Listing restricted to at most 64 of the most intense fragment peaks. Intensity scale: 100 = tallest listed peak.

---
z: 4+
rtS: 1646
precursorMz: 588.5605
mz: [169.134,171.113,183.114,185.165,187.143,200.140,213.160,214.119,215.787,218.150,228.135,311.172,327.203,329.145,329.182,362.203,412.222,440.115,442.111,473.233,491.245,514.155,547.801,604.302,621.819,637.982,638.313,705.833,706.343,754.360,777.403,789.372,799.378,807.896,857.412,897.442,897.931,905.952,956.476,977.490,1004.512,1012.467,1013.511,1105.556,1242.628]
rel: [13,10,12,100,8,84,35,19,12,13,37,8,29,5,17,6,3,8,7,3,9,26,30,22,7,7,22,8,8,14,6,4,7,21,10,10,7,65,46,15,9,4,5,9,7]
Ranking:
- IVNITPVNEEHKAEASKEQSK (high)
Mods: none
Formula: C100H167N29O36
Calculated monoisotopic mass: 2350.2129 Da
Intensity explained: 72%
Bond coverage: 11 of 20
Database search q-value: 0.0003
Observed mass: 2350.213 Da
Peak annotations:
- a2, 185.165
- KA internal, 200.140
- y16(2+), 905.952
- y17(2+), 956.476
- NI internal, 228.135
- b2, 213.160
- b3, 327.203
- y16(3+), 604.302
- y14(2+), 807.896
- VN internal, 214.119
- NIT internal, 329.182
- y9, 977.490
- y15(2+), 857.412
- y16-17(2+), 897.442
- y18-17(2+), 1004.512
- y4, 491.245
- PVN internal, 311.172
- y11, 1242.628
- y14-17(2+), 799.378
- y17(3+), 637.982
- y11(2+), 621.819
- y7, 777.403
- y3, 362.203
- TPVN internal, 412.222
- y4-18, 473.233

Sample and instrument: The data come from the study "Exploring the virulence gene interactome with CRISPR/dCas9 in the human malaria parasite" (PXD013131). Organism(s): Plasmodium falciparum 3D7. Conditions of this sample: strain: 3D7. Protease used: trypsin. Fragment spectra were generated by HCD and measured on Q Exactive HF-X.